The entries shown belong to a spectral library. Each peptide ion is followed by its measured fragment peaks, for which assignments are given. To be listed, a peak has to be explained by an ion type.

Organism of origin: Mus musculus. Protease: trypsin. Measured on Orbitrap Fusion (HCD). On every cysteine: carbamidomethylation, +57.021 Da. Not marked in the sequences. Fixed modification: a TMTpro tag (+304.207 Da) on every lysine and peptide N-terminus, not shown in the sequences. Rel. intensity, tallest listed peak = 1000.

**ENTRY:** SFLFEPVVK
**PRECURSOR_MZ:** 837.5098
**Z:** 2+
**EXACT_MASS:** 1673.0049
#peak_mz,Relative intensity,assignment
120.081,269,F immonium
169.134,74,internal PV-28
197.130,132,internal PV
227.104,365,internal EP
305.217,220,tag ion
392.250,296,b1
451.324,921,y1
511.327,105,a2
539.320,347,b2
550.393,293,y2
624.409,120,a3
649.461,72,y3
652.405,444,b3
746.515,1000,y4
771.476,132,a4
799.472,483,b4
857.541,123,y5-18
875.557,146,y5
900.515,120,a5
928.517,828,b5
1022.628,162,y6
1124.639,279,b7
1135.711,76,y7
1223.704,133,b8
$$$$
ID confidence: 0.99

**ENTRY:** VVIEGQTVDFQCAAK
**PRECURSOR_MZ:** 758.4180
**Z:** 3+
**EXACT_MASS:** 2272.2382
#peak_mz,Relative intensity,assignment
120.081,392,F immonium
305.215,223,tag ion
404.284,256,b1
451.322,1000,y1
503.354,431,b2
522.360,999,y2
593.397,319,y3
616.438,480,b3
717.489,86,a4
745.482,419,b4
753.427,352,y4
802.501,127,b5
881.488,120,y5
930.560,189,b6
1013.601,147,b7-18
1028.552,86,y6
1031.614,138,b7
1245.701,198,b9
$$$$
ID confidence: 0.99

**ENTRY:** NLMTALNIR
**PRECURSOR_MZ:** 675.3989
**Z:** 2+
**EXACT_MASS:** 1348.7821
#peak_mz,Relative intensity,assignment
175.119,1000,y1
288.203,297,y2
305.215,439,tag ion
385.219,285,y3-17
419.259,501,b1
532.344,351,b2
663.388,307,b3
764.430,326,b4
835.471,704,b5
931.542,283,y8
948.546,279,b6
1045.584,298,b7-17
1062.592,590,b7
$$$$
ID confidence: 0.99